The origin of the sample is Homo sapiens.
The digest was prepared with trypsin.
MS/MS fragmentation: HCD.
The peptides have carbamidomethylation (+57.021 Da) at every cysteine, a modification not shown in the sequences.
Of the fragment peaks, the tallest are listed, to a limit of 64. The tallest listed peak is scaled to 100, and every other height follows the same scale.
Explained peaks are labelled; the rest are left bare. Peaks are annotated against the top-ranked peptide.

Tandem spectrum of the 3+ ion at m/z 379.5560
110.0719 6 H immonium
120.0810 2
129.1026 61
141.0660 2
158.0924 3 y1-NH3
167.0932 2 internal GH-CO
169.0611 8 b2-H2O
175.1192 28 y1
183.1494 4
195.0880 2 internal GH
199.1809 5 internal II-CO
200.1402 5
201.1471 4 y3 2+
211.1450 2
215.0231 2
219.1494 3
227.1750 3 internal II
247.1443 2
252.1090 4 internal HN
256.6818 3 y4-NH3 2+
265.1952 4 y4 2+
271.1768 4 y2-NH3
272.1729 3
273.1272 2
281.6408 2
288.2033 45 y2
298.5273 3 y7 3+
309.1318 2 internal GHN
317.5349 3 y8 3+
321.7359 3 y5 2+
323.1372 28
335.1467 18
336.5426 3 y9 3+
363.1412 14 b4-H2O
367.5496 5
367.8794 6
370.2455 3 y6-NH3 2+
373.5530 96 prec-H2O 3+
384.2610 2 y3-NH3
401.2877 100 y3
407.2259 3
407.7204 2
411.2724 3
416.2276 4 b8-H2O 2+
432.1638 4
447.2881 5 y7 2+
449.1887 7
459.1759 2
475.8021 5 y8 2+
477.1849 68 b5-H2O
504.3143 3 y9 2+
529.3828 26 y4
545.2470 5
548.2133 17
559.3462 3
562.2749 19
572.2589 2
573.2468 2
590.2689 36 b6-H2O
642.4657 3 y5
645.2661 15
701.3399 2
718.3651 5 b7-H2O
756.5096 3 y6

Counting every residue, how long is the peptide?
10 residues long.

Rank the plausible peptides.
  EGGHNIKIIR, probability 0.99